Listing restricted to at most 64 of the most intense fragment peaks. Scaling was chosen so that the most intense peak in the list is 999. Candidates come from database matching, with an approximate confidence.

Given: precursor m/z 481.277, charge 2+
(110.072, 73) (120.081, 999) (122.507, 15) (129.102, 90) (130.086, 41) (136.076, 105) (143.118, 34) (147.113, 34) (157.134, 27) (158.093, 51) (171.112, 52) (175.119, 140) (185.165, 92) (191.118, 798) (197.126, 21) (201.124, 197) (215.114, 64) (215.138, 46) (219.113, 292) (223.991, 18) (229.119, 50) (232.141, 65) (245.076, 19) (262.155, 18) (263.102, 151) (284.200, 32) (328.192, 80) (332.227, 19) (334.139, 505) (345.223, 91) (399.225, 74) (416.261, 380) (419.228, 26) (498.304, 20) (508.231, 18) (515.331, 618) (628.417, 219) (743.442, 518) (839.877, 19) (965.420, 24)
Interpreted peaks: 120.081 [Imm-F], 143.118 [int VA-CO], 158.093 [y1-NH3], 171.112 [int VA], 175.119 [y1], 191.118 [a2], 201.124 [int DI-CO], 215.114 [y2-NH3], 219.113 [b2], 229.119 [int DI], 232.141 [y2], 263.102 [int FD], 284.200 [int IVA], 334.139 [b3], 345.223 [y3], 399.225 [int DIVA], 416.261 [y4], 498.304 [y5-NH3], 515.331 [y5], 628.417 [y6], 743.442 [y7]
Peptide candidates:
1. AFDIVAIGR (0.99)
Modified residues: none | Elemental formula: C44H72N12O12 | Explained intensity: 87% | Cleavages seen: 7 of 8 | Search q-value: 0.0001 | Protein match: 5-dehydro-2-deoxygluconokinase (iolC, P42414) | Position in protein: 10-18 | Species: Bacillus subtilis | Order not shown by the fragments: A1-F2

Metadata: This one is from Bacillus subtilis subsp. subtilis str. 168. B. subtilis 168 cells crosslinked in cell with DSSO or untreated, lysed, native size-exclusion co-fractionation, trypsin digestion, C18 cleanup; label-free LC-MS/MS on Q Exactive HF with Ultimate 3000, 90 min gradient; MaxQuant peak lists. Sample conditions: strain: 168. Digestion of the proteins employed trypsin.